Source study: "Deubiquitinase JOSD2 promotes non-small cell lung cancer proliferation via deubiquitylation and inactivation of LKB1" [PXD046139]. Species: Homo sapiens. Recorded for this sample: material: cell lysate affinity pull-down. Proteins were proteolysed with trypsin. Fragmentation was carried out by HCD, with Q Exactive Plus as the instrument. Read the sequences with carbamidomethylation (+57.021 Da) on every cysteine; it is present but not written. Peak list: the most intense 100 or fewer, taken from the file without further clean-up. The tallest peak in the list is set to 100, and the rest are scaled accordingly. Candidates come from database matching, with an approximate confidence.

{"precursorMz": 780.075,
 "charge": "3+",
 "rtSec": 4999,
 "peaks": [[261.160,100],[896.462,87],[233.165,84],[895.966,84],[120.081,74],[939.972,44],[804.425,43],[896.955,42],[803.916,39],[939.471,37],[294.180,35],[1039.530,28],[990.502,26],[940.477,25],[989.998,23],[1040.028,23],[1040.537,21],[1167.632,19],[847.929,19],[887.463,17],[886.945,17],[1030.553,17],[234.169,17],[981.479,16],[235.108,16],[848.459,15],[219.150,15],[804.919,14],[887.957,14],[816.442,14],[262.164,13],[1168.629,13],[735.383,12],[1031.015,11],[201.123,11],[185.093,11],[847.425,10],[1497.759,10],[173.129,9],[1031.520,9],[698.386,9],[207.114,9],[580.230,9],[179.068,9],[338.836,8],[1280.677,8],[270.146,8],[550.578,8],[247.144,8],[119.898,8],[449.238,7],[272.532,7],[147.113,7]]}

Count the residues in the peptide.
Its length is 20 residues.

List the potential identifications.
IFVTSPSPDNLHTLFEFVFK, 99%

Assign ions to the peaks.
* 261.160 = b2
* 896.462 = y15++ isotope
* 233.165 = a2
* 895.966 = y15++
* 120.081 = F immonium
* 939.972 = y16++ isotope
* 804.425 = y13++ isotope
* 803.916 = y13++
* 939.471 = y16++
* 294.180 = y2
* 1039.530 = y18++
* 990.502 = y17++ isotope
* 940.477 = y16++ 2nd isotope
* 989.998 = y17++
* 1040.028 = y18++ isotope
* 1040.537 = y18++ 2nd isotope
* 1167.632 = y9
* 847.929 = y14++ isotope
* 887.463 = y15-NH3++
* 886.945 = y15-H2O++
* 1030.553 = y8
* 234.169 = a2 isotope
* 981.479 = y17-NH3++
* 219.150 = internal FV-CO
* 804.919 = y13++ 2nd isotope
* 887.957 = y15-NH3++ isotope
* 816.442 = y6
* 262.164 = b2 isotope
* 1168.629 = y9 isotope
* 1031.015 = y18-NH3++
* 201.123 = internal VT
* 185.093 = internal SP
* 847.425 = y14++
* 173.129 = internal VT-CO
* 1031.520 = y18-NH3++ isotope
* 1280.677 = y10
* 247.144 = internal FV
* 147.113 = y1